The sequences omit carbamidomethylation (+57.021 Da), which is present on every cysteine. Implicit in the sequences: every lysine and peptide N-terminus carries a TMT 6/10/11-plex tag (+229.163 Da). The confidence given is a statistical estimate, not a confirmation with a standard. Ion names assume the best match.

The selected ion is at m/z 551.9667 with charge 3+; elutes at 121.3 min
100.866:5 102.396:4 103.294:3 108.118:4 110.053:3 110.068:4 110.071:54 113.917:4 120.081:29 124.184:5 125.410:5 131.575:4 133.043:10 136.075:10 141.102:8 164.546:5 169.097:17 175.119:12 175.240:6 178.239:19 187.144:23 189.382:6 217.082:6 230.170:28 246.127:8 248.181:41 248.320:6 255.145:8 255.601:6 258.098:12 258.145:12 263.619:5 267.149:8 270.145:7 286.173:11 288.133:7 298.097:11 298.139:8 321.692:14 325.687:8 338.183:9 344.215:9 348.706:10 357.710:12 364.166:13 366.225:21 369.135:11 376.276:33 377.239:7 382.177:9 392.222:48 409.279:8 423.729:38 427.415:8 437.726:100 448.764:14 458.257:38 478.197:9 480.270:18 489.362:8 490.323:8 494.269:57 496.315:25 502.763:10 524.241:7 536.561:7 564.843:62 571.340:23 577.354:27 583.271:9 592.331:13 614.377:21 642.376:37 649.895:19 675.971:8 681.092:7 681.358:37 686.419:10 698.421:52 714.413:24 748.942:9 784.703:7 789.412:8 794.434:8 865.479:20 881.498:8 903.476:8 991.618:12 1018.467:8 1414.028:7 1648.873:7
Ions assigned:
m/z 175.119: y1
m/z 338.183: y2
m/z 681.358: y5
m/z 794.434: y6
m/z 865.479: y7
m/z 344.215: b1
m/z 458.257: b2
m/z 571.340: b3
m/z 642.376: b4
m/z 789.412: b5
m/z 136.075: immonium Y
m/z 230.170: intact tag
Interpretation: NNIAM(ox)ALELTYR, strong
Modifications: oxidation on M5; Elemental formula: C69[13C]4H121N18[15N]O22S; Precursor error: +1.4 ppm; Bonds covered: 9 of 11; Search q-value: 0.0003; Source protein: ATP synthase subunit b (ATP5PB, A0ABI7Z181); Species: Felis catus; Neutral mass: 1652.878 Da

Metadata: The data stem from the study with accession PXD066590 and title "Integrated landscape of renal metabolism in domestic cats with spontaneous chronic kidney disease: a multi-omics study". organism=Felis catus. Proteolysis was carried out with trypsin. Spectra were acquired on Orbitrap Fusion Lumos.